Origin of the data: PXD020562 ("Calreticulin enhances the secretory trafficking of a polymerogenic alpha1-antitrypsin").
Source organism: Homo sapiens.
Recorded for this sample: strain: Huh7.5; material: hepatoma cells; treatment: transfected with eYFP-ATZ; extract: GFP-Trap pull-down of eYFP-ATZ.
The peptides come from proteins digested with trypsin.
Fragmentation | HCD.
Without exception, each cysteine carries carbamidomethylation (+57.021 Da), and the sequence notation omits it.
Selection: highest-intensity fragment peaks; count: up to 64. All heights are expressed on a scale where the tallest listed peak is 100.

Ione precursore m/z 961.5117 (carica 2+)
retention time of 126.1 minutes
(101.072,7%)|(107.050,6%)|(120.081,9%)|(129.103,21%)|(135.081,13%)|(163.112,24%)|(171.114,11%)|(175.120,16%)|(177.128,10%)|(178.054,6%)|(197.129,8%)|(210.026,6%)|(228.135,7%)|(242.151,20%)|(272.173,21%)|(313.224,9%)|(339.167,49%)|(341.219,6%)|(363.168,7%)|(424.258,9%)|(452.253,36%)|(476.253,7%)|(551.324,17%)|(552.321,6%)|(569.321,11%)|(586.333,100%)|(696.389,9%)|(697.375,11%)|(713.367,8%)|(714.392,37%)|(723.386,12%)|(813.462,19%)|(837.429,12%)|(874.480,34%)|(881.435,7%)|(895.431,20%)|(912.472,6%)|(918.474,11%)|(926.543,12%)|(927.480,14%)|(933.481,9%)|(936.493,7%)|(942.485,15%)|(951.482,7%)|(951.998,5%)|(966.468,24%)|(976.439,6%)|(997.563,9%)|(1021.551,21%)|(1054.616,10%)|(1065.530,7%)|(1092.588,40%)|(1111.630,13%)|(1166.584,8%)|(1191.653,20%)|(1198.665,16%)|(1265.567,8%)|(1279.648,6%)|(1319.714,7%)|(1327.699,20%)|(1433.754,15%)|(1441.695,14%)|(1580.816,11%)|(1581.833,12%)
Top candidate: LGAVFNQVAFPLQYTPR picked at isotope +1 [60%]; or LGAVFN(deam)QVAFPLQYTPR [15%]; or something unlisted [25%]
A deamidated peptide is hard to tell from a heavier isotope of the unmodified one.
Annotation (first sequence):
* 101.072 = Q immonium
* 120.081 = F immonium
* 171.114 = b2
* 175.120 = y1
* 228.135 = GAV internal
* 242.151 = b3
* 272.173 = y2
* 313.224 = a4
* 341.219 = b4
* 713.367 = b7-NH3
* 874.480 = y7
* 1021.551 = y8
* 1092.588 = y9
* 1191.653 = y10
* 1319.714 = y11
* 1433.754 = y12
* 1580.816 = y13
* 1581.833 = y13 13C